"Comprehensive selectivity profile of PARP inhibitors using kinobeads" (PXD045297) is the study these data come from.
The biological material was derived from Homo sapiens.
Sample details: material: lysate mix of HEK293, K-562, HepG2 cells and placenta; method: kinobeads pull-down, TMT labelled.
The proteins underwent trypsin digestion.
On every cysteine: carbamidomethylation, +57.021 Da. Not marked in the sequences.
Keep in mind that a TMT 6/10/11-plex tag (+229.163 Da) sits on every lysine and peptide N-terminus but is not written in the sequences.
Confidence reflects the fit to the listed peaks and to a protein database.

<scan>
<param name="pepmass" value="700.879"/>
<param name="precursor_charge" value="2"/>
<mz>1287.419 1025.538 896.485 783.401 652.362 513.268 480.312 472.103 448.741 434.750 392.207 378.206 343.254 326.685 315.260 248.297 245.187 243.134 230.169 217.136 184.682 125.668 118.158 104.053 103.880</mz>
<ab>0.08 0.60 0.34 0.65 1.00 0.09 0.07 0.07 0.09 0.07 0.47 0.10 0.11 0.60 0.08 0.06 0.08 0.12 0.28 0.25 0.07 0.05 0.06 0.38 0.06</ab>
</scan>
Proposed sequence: LHGDMLEMIL
Estimated confidence: 0.99
Competing matches: none close
PTMs: only the fixed ones; Chemical formula: C59[13C]4H106N13[15N]O17S2; Explained intensity: 75%; Backbone bonds with an ion: 7 of 9; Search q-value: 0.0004; Specificity: one end was not made by the enzyme
Assigned peaks: 104.053 Imm-M | 230.169 cleaved tag | 243.134 LE internal | 245.187 y2 | 315.260 a1 | 343.254 b1 | 392.207 b5++ | 448.741 b6++ | 480.312 b2 | 513.268 b7++ | 652.362 b4 | 783.401 b5 | 896.485 b6 | 1025.538 b7